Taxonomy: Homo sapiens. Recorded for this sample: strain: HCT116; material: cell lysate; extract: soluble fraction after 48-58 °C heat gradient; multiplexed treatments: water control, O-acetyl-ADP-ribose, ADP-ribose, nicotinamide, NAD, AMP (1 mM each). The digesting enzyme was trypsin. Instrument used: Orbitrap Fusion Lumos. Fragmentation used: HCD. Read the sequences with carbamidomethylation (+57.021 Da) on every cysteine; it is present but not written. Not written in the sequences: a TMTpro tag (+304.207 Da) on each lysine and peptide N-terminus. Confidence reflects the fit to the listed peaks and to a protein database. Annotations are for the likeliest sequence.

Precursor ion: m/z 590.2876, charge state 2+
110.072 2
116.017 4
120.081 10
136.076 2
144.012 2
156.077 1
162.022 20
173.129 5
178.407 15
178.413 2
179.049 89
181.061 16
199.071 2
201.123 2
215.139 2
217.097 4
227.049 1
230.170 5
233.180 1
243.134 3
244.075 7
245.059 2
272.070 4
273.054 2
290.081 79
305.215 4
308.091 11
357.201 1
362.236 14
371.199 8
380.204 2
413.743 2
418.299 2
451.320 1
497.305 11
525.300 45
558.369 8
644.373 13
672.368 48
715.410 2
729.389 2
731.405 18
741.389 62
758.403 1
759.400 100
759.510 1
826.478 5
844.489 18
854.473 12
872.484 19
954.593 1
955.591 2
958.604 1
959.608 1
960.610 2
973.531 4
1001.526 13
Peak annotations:
| m/z | ion |
|---|---|
| 759.400 | b4 |
| 179.049 | y1 |
| 290.081 | y2-H2O |
| 741.389 | b4-H2O |
| 672.368 | b3 |
| 525.300 | b2 |
| 872.484 | b5 |
| 731.405 | a4 |
| 844.489 | a5 |
| 362.236 | b1 |
| 1001.526 | b6 |
| 644.373 | a3 |
| 854.473 | b5-H2O |
| 497.305 | a2 |
| 308.091 | y2 |
| 120.081 | imm F |
| 173.129 | internal SI-CO |
| 973.531 | a6 |
| 305.215 | cleaved tag |
| 243.134 | internal IE |
| 215.139 | internal IE-CO |
| 201.123 | internal SI |
| 136.076 | imm Y |
Top hit: GYFSIEC
Probability correct: 0.99
Runners-up: none in contention
Elemental formula: C47[13C]7H79N9[15N]2O16S; Calculated monoisotopic mass: 1178.5603 Da; Precursor mass error: +0.3 ppm; Share of listed intensity explained: 81%; Precursor neutral mass: 1178.561 Da; Specificity: one end was not made by the enzyme; Order not shown by the fragments: none